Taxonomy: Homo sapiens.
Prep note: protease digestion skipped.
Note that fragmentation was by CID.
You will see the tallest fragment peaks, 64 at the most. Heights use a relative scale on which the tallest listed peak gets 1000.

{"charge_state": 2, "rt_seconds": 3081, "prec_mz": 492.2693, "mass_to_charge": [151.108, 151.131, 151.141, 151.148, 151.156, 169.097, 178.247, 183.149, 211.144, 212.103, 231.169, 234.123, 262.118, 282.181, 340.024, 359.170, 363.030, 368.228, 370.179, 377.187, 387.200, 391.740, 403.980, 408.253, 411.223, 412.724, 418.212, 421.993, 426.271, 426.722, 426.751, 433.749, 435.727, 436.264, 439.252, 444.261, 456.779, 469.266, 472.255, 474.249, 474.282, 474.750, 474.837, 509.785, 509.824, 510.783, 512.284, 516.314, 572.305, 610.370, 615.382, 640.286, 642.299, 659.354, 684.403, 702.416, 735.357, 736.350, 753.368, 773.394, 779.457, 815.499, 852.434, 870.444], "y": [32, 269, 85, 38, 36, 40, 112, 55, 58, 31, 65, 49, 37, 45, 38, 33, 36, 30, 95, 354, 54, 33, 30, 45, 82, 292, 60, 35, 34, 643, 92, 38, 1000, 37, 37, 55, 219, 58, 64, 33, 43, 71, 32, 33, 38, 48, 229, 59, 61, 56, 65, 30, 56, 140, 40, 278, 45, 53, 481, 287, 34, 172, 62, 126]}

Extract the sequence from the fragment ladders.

Precursor record: m/z 492.2693 | charge 2+ | neutral mass 982.524 Da.

y-ion series, C-terminus onward, starting at 19.018 (water plus a proton):
y2 231.169: +212.151 = maybe L/I + V; order not shown
y3 368.228: +137.059 = H
y5 512.284: +144.056 = maybe G + S; order not shown
y6 659.354: +147.070 = F
y7 773.394: +114.040 = N
y8 870.444: +97.050 = P
What is left from the last y ion to MH+: 113.09 = L/I

Starting from a proton (1.007), the b series reads from the N-terminus:
b2 211.144: +210.137 = maybe L/I + P; order not shown
b4 472.255: +261.111 = maybe F + N; order not shown
b? 753.368: +281.113 = a gap (residues unknown)
b? 852.434: +99.066 = V
Beyond the last b ion, up to the whole peptide (MH+, less water): 113.09 = L/I

So far the sequence reads LPNF<gap 144.056>HVL, with masses in place of the unread parts. I and L are not distinguished.

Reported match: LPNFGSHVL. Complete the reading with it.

The gap of 144.056 is GS, calculated 144.053.
Calculated mass 982.524 Da; observed 982.524 Da.

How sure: 99%
Assignments: a2 at 183.149; b2 at 211.144; internal PN at 212.103; y2 at 231.169; internal NF-CO at 234.123; internal NF at 262.118; internal PNF at 359.170; y3 at 368.228; b7++ at 377.187; y7++ at 387.200; b8-NH3++ at 418.212; b8++ at 426.722; y8++ at 435.727; a4 at 444.261; b4 at 472.255; y5 at 512.284; internal PNFGSH at 640.286; y6 at 659.354; b7-H2O at 735.357; b7 at 753.368; y7 at 773.394; b8 at 852.434; y8 at 870.444
Probably mixed in: APISVRVEL (2+, m/z 492.30): b2 at 169.097; b3 at 282.181; y4 at 516.314; y5 at 615.382; y6 at 702.416; y7 at 815.499